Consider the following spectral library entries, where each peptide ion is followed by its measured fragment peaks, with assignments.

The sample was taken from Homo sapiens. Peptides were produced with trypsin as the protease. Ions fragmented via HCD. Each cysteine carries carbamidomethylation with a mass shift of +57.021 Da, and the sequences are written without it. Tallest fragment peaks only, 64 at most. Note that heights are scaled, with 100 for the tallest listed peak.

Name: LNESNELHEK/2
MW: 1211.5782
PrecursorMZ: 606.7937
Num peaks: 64
110.07 9 immonium H
129.10 11 y1-H2O+
130.09 10 y1-NH3+
147.11 9 y1+
149.04 12
167.06 10
183.11 68
194.08 7
200.14 10 a2+
211.11 70 b2-NH3+
216.10 12 NE-CO internal
221.08 64
225.04 65
226.08 31 NE-H2O internal
227.02 12
228.13 87 b2+
239.09 67
240.13 9
244.09 31 NE internal
249.10 11 HE-H2O internal
251.15 8 LH internal
258.14 40 y2-H2O+
267.11 34 HE internal
276.15 44 y2+
295.10 35
299.06 47
312.15 12
313.11 11 NES-H2O internal
331.12 8 NES internal
340.15 13 b3-NH3+
357.18 13 b3+
380.19 22 ELH internal
381.18 11
395.20 9 y3-H2O+
413.21 65 y3+
428.71 8 y7++
454.97 9
484.22 18 y8-H2O++
498.22 10
526.30 51 y4+
538.22 7
541.74 8 y9-NH3++
550.25 10 y9++
581.26 20
590.27 7
598.28 10 precursor-NH3++
598.78 10 precursor-NH3++ iso1
637.33 8 y5-H2O+
655.34 29 y5+
710.31 26
736.61 7
752.36 8 y6-NH3+
769.38 71 y6+
821.34 7
838.42 6
839.36 12
856.42 100 y7+
967.44 27 y8-H2O+
985.46 80 y8+
987.45 8
1082.49 8
1099.51 36 y9+
1110.49 14
1111.45 10
Posterior probability: 99%

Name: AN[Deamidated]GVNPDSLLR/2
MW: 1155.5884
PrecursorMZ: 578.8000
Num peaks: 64
120.08 70
129.10 19
130.09 8
136.08 16
141.07 8
147.11 15
157.10 5
158.09 6 y1-NH3+
172.07 5
173.05 5
173.09 5
173.13 8
175.12 34 y1+
184.11 7
185.16 5
187.07 6 b2+
191.12 19
199.18 7
201.12 12
214.12 27
215.14 9
219.11 7
226.12 11
227.10 5
233.16 8
243.13 6
244.09 13 b3+
244.13 7
260.20 6
272.12 9 N[Deamidated]GV internal
288.20 13 y2+
297.15 18
315.16 26 a4+
327.20 17
338.18 11
341.11 5
343.16 5 b4+
350.70 7 y6++
390.21 9
394.17 6
412.18 9
459.25 19
488.32 24 y4+
560.27 7
569.79 5 precursor-H2O++
603.34 8 y5+
644.33 5
673.36 7
700.40 100 y6+
708.39 5
710.41 6
715.37 6
746.36 10
763.34 5
767.44 10
768.37 5
787.41 7
797.41 9 y7-NH3+
814.44 63 y7+
895.49 7 y8-H2O+
913.51 11 y8+
938.44 17
970.53 7 y9+
1009.48 10
Posterior probability: 99%

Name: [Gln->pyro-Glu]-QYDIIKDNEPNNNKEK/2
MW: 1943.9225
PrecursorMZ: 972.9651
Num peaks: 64
129.10 39 y1-H2O+
147.11 4 y1+
201.12 5
226.12 11
240.13 4
242.19 16 IK internal
258.14 10 y2-H2O+
275.10 9 b2+
276.15 16 y2+
294.95 4
390.13 36 b3+
404.25 16 y3+
475.22 91 a4+
487.21 13 KDNE internal
503.21 100 b4+
518.30 14 y4+
551.26 3
568.28 9 PNNNK internal
588.30 9 a5+
600.29 7 b10++
601.28 4 y10++
616.30 23 b5+
632.34 12 y5+
656.32 3 y11-H2O++
657.81 3
665.32 29 y11++
665.82 32 y11++ iso1
697.32 5 PNNNKE internal
713.36 11 y12-NH3++
721.86 29 y12++
769.89 9 y13-NH3++
778.41 18 y13++
778.91 29 y13++ iso1
826.41 18 y7-NH3+
836.43 7
841.41 4 b7-H2O+
843.43 84 y7+
859.42 30 b7+
891.40 14 b15-NH3++
899.91 18 b15++
900.41 22 b15++ iso1
908.92 11
954.46 4 y8-H2O+
955.45 13 b8-H2O+
956.44 13 b8-NH3+
963.96 25 precursor-H2O++
964.46 84 precursor-NH3++
1054.49 4
1069.50 7 y9-NH3+
1086.51 36 y9+
1102.51 27 b9+
1103.50 18
1183.53 7 y10-H2O+
1184.53 14 y10-NH3+
1185.51 4
1201.54 49 y10+
1311.63 4 y11-H2O+
1312.61 7 y11-NH3+
1313.61 10 b11+
1329.64 46 y11+
1427.63 3 b12+
1442.72 5 y12+
1443.72 11
1541.67 4 b13+
Posterior probability: 99%

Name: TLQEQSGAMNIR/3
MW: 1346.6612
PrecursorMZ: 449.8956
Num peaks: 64
110.07 13
120.08 59
129.07 8
129.10 100
130.09 9
136.08 31
143.12 9
147.11 31
155.08 7
173.13 16
175.12 82 y1+
182.05 12
183.11 14
185.16 9
187.07 10
187.15 48 a2+
197.13 11 b2-H2O+
199.18 13
200.14 8
201.12 32
212.10 11
214.12 16
215.14 12 b2+
218.15 9
229.12 7
233.49 7
241.08 7
241.15 7
243.14 10
249.12 8
257.13 8
260.20 11
272.18 8
288.20 12 y2+
303.18 8
311.17 19
312.68 10
321.66 7
339.13 7
339.17 11
402.25 47 y3+
425.25 8
452.23 47
454.22 10
461.28 9
480.10 8
490.25 12
533.29 48 y4+
545.36 30
584.36 16
587.27 37
599.30 20
604.33 34 y5+
616.40 15
637.31 12
640.39 17
646.34 54
661.35 31 y6+
662.35 11
670.33 28
687.44 46
748.38 12 y7+
784.46 12
801.49 36
Posterior probability: 99%

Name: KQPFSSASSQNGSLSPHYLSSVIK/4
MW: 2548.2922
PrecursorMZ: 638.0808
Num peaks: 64
120.08 26 b2-H2O++
129.07 18
129.09 8
129.10 91 y1-H2O+
130.09 27 y1-NH3+
136.08 15 immonium Y
139.36 7
147.11 62 y1+
147.80 8
157.06 9 SS-H2O internal
172.07 13 NG internal
175.07 9 SS internal
176.37 8
198.09 15 SQ-H2O internal
216.10 11 SQ internal
217.13 20 PF-CO internal
222.12 16
235.12 19 PH internal
238.63 10
239.15 58 b2-H2O+
240.13 61 b2-NH3+
241.09 18
243.57 12
245.13 11 PF internal
257.16 21 b2+
260.20 26 y2+
332.16 42 PFS internal
370.13 12
373.69 15 b7++
376.15 12
451.73 17 b9-H2O++
473.77 24 y8++
490.23 15 PFSSA internal
501.28 16 b4+
522.30 65 y9++
533.33 15 y5+
565.82 20 y10++
566.32 25 y10++ iso1
610.29 24 b12++
640.30 14
646.41 23 y6+
657.33 52 b6-H2O+
675.35 19 b6+
694.39 46 y13++
694.88 57 y13++ iso1
729.36 16 b7-NH3+
742.90 21 y14-NH3++
746.38 61 b7+
751.40 88 y14++
798.40 16
806.92 54 y15-NH3++
809.48 50 y7+
815.41 18 b8-H2O+
816.40 18 b8-NH3+
833.41 17 b8+
859.96 17
884.94 17
920.45 19 b9+
947.54 20
1043.59 100 y9+
1130.63 57 y10+
1131.62 18
1345.01 17
1421.37 17
Posterior probability: 99%